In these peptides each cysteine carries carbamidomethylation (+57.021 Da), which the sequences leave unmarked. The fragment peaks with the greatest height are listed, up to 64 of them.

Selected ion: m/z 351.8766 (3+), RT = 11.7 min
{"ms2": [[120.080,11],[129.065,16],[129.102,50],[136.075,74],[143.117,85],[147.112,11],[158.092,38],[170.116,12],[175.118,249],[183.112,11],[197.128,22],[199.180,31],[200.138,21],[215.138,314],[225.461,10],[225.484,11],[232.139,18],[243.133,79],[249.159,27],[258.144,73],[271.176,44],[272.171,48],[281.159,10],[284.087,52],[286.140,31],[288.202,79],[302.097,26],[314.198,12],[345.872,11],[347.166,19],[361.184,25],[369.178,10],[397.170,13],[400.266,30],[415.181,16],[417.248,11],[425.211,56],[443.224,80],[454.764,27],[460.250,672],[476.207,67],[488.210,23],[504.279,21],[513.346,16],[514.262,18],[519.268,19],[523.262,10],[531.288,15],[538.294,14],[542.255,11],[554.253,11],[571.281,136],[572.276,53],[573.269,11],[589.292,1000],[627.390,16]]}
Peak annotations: 175.118 is y1 +R, 272.171 is y2 +P, 400.266 is y3 +K, 513.346 is y4 +I, 627.390 is y5 +N, 314.198 is y5²⁺, 158.092 is y1-NH3, 454.764 is y8-NH3²⁺, 523.262 is b5-H2O, 345.872 is precursor-H2O³⁺
Peptide: QQGLNIKPR
Reliability: very likely
Formula: C45H80N16O13 | Theoretical neutral mass: 1052.6091 Da | Precursor mass error: -1.0 ppm | Share of listed intensity explained: 12% | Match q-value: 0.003 | Stretches of unproven order: Q1-L4

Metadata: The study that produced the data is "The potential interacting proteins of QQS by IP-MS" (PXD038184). organism=Arabidopsis thaliana. The study looks for proteins that interact with QQS during Arabidopsis pollen development. Anther proteins from wild type and from plants overexpressing tagged QQS (35S:QQS-Flag or 35S:QQS-GFP) at flower stages 12-15 were immunoprecipitated with anti-Flag or GFP-Trap beads and analysed by mass spectrometry. The sample: material: anthers; time: flower stage 12-15; extract: immunoprecipitate. Digest: trypsin. The instrument in this experiment was LTQ; ions were fragmented by HCD.